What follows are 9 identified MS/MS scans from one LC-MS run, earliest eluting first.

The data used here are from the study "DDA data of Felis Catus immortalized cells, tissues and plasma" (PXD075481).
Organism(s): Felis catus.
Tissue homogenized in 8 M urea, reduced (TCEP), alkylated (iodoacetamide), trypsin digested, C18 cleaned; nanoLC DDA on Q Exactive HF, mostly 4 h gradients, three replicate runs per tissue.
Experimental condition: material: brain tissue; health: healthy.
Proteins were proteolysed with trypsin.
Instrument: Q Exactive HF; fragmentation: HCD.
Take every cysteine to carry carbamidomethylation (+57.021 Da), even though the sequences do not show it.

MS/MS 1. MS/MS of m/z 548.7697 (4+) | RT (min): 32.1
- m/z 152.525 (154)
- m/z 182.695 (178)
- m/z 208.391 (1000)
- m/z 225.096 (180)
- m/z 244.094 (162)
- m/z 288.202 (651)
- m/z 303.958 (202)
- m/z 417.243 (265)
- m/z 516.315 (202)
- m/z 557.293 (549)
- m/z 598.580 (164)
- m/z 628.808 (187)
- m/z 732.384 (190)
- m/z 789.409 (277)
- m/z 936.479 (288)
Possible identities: {"HSLHQPHHGPQFGSEVELR": "probable, 90%"}
Identified fragments: 225.096 -> b2 | 288.202 -> y2 | 417.243 -> y3 | 516.315 -> y4 | 628.808 -> b11++ | 732.384 -> y6 | 789.409 -> y7 | 936.479 -> y8

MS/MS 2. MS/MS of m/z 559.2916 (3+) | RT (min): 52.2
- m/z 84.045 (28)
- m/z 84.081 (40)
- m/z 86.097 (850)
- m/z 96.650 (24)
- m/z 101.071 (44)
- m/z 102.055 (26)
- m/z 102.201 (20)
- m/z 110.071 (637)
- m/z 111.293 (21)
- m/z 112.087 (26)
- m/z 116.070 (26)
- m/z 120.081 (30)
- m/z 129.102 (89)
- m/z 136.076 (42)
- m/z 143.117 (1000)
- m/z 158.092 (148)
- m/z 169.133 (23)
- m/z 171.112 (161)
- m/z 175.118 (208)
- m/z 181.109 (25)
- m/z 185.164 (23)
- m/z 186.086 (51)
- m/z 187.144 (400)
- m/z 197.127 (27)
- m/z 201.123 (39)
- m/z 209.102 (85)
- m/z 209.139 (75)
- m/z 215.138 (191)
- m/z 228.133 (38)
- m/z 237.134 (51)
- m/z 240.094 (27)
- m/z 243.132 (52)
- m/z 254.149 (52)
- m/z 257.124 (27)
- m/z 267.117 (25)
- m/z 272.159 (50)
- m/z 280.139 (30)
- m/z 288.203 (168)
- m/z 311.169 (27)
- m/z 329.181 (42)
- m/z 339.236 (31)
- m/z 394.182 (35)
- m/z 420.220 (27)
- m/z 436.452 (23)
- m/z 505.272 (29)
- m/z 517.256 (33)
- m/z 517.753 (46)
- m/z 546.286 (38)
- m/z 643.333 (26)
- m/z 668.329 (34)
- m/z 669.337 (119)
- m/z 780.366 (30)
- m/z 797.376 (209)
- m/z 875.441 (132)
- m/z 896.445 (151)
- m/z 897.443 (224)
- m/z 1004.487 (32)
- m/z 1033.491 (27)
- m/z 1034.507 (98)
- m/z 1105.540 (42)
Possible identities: {"ESSLLLFQDPEELR": "probable, 90%"}
Identified fragments: 84.045 -> immonium E-H2O | 86.097 -> immonium L/I | 101.071 -> immonium Q | 102.055 -> a1 | 112.087 -> immonium R-NH3 | 120.081 -> immonium F | 158.092 -> y1-NH3 | 175.118 -> y1 | 288.203 -> y2 | 546.286 -> y4 | 643.333 -> y5 | 1033.491 -> y8
Likely co-fragmented peptide: GITINAAHVEYSTAAR, 3+, precursor 558.62. Ions: 171.112 -> b2 | 272.159 -> b3 | 505.272 -> y5 | 797.376 -> y7 | 896.445 -> y8

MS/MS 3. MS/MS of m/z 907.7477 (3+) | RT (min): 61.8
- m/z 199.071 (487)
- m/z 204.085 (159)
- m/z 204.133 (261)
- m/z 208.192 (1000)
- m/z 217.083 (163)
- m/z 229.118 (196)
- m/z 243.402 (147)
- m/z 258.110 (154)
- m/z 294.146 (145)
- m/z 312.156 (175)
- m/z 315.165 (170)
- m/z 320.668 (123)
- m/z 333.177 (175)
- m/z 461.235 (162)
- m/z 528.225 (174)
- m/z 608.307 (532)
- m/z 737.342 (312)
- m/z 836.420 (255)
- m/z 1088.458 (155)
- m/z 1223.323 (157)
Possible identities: {"ESLDTDGPALKEEEGGQEVEFQEGK": "probable, 90%"}
Identified fragments: 199.071 -> b2-H2O | 204.133 -> y2 | 217.083 -> b2 | 229.118 -> internal LD | 258.110 -> internal QE | 312.156 -> b3-H2O | 315.165 -> y3-H2O | 333.177 -> y3 | 461.235 -> y4 | 528.225 -> b5-H2O | 608.307 -> y5 | 737.342 -> y6 | 836.420 -> y7

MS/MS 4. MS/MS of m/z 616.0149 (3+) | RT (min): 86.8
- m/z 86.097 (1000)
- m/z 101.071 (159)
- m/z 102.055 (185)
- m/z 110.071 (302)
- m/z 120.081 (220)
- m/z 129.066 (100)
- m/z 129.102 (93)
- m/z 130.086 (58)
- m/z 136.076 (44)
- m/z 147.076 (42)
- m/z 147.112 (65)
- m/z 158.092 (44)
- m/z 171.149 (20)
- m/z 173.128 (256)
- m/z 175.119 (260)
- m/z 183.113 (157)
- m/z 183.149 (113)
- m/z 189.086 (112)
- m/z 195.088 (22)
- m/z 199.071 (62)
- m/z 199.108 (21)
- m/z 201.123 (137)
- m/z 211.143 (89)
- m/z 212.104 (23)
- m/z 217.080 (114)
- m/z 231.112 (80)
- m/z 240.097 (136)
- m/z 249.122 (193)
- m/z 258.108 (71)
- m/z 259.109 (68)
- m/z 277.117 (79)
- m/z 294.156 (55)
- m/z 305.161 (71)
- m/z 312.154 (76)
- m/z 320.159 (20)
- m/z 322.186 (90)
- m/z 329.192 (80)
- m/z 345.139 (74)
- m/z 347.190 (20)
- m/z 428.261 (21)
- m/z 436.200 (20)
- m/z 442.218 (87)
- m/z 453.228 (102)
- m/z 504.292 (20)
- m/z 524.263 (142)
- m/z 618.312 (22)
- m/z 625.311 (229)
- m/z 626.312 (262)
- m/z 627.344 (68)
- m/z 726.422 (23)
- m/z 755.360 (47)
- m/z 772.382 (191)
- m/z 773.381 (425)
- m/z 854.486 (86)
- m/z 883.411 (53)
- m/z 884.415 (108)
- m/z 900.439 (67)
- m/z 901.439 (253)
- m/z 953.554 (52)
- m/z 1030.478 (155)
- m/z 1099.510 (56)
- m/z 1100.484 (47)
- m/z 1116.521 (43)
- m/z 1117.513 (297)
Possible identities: {"EFLPLVGHVQVAQVPGR": "probable, 90%"}
Identified fragments: 86.097 -> immonium L/I | 101.071 -> immonium Q | 102.055 -> a1 | 110.071 -> immonium H | 120.081 -> immonium F | 158.092 -> y1-NH3 | 175.119 -> y1 | 249.122 -> a2 | 259.109 -> b2-H2O | 277.117 -> b2 | 294.156 -> internal VGH | 329.192 -> y3 | 428.261 -> y4 | 504.292 -> internal PLVGH | 726.422 -> y7 | 854.486 -> y8 | 953.554 -> y9

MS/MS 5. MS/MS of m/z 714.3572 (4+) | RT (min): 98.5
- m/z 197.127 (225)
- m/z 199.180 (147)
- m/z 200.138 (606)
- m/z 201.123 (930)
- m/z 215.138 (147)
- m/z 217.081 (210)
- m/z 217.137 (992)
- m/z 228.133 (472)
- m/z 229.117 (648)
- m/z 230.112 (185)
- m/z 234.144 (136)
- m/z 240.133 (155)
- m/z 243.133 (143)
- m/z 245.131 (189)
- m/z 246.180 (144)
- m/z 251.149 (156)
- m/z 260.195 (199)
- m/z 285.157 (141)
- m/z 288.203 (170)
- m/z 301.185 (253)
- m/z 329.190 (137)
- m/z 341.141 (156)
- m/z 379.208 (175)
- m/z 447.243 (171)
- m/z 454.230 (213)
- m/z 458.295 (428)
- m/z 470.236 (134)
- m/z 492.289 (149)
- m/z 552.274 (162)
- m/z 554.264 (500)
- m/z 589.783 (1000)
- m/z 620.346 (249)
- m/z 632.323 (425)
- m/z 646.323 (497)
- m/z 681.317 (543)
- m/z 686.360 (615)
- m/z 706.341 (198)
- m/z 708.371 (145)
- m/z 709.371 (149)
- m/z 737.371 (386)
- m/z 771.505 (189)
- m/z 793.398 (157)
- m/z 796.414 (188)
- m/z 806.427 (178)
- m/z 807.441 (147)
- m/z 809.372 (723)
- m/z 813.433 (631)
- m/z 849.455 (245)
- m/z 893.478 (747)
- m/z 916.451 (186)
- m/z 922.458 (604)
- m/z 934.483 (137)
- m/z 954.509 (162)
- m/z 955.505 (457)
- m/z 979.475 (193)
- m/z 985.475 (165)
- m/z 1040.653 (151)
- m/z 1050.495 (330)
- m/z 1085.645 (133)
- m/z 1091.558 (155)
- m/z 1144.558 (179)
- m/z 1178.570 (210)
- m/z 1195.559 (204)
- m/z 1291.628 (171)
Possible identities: {"VEEIHSHFQALISEINNPSNAYTLK": "probable, 90%"}
Identified fragments: 201.123 -> a2 | 229.117 -> b2 | 260.195 -> y2 | 447.243 -> y8++ | 552.274 -> y10-H2O++ | 554.264 -> b9++ | 589.783 -> b10++ | 646.323 -> b11++ | 737.371 -> b13-H2O++ | 796.414 -> y7 | 893.478 -> y8 | 979.475 -> b8 | 1178.570 -> b10 | 1291.628 -> b11

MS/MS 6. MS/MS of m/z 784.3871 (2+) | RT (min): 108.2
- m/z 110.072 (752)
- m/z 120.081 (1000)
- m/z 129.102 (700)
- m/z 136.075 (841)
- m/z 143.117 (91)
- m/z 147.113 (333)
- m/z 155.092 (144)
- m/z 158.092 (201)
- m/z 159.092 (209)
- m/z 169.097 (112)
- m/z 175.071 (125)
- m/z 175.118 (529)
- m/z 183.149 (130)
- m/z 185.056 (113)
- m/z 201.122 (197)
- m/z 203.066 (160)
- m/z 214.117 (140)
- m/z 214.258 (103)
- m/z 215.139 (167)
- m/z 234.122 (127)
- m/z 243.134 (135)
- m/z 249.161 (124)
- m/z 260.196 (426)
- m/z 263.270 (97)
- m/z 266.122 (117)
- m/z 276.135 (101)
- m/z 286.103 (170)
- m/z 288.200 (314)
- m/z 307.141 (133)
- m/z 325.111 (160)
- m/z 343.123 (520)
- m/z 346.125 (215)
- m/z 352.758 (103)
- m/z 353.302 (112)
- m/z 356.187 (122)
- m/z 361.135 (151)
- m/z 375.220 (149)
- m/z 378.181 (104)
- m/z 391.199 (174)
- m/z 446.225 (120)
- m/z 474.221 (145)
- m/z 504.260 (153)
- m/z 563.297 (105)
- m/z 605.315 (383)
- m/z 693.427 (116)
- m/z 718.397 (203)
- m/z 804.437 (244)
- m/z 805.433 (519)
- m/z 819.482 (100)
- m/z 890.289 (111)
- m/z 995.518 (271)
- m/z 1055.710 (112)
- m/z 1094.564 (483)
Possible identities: {"DSTGLVNYLTEDLK": "confident, 99%"}
Identified fragments: 129.102 -> y1-H2O | 136.075 -> immonium Y | 147.113 -> y1 | 175.071 -> a2 | 185.056 -> b2-H2O | 203.066 -> b2 | 260.196 -> y2 | 286.103 -> b3-H2O | 343.123 -> b4-H2O | 346.125 -> internal TED | 361.135 -> b4 | 375.220 -> y3 | 391.199 -> internal NYL | 446.225 -> a5 | 474.221 -> b5 | 504.260 -> y4 | 605.315 -> y5 | 718.397 -> y6 | 995.518 -> y8 | 1094.564 -> y9

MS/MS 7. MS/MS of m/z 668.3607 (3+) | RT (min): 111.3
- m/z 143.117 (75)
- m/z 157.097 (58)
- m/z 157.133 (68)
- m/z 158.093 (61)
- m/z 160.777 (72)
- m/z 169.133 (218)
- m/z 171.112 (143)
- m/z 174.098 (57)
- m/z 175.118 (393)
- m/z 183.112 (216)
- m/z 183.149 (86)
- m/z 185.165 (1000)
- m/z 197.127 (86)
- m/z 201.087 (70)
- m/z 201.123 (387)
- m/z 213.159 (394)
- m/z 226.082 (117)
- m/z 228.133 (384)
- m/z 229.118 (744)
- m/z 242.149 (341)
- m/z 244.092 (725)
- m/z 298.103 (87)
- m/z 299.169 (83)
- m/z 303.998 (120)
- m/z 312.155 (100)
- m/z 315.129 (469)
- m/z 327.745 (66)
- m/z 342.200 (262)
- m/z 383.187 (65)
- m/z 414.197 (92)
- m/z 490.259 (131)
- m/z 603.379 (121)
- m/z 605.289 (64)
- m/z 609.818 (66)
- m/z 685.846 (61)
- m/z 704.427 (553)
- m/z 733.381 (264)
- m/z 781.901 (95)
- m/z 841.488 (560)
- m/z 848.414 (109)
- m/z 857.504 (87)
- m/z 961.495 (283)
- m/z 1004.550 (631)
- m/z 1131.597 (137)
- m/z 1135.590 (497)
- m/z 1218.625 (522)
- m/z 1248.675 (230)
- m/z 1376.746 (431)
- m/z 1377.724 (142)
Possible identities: {"IDLVGSSISGILDKDLSDR": "confident, 99%"}
Identified fragments: 158.093 -> y1-NH3 | 175.118 -> y1 | 201.123 -> a2 | 229.118 -> b2 | 342.200 -> b3 | 490.259 -> y4 | 605.289 -> y5 | 609.818 -> y11++ | 733.381 -> y6 | 781.901 -> y15++ | 848.414 -> y7 | 961.495 -> y8 | 1131.597 -> y10 | 1218.625 -> y11

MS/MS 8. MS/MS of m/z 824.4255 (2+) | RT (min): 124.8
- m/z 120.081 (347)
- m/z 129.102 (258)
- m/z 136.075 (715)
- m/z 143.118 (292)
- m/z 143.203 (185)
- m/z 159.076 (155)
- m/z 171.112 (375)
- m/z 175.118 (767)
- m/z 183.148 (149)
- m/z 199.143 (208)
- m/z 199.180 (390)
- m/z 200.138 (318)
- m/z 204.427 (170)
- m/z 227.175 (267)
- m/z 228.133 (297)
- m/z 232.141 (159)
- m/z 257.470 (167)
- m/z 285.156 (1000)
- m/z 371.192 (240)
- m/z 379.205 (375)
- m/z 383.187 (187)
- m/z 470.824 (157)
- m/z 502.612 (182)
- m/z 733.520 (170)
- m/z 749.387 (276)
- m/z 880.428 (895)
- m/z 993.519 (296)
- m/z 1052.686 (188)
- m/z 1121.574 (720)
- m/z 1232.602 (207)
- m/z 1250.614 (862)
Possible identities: {"VANLEQLMQLEFGR": "confident, 99%"}
Identified fragments: 120.081 -> immonium F | 143.118 -> a2 | 171.112 -> b2 | 175.118 -> y1 | 200.138 -> internal NL-CO | 228.133 -> internal NL | 232.141 -> y2 | 285.156 -> b3 | 371.192 -> internal LEQ | 379.205 -> y3 | 749.387 -> y6 | 880.428 -> y7 | 993.519 -> y8 | 1121.574 -> y9 | 1232.602 -> y10-H2O | 1250.614 -> y10

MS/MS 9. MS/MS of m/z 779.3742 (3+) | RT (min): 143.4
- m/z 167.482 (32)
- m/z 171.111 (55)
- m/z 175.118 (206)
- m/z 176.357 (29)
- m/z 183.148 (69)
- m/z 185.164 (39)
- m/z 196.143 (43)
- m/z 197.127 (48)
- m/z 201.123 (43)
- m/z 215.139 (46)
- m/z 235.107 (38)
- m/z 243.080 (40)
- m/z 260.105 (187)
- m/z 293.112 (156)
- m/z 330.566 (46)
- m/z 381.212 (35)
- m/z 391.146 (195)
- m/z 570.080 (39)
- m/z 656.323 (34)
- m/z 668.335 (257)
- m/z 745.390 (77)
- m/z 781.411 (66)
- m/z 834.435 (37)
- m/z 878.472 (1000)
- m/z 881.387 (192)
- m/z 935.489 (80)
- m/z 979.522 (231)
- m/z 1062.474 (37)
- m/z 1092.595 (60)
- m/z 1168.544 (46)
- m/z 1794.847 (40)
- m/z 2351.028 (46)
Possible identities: {"VCMVYDLYEALTPISTAYAR": "probable, 90%"}
Identified fragments: 175.118 -> y1 | 197.127 -> internal LT-H2O | 201.123 -> internal IS | 215.139 -> internal LT | 235.107 -> internal AY | 260.105 -> b2 | 293.112 -> internal YE | 391.146 -> b3 | 668.335 -> y6 | 781.411 -> y7 | 878.472 -> y8 | 881.387 -> b7 | 979.522 -> y9 | 1092.595 -> y10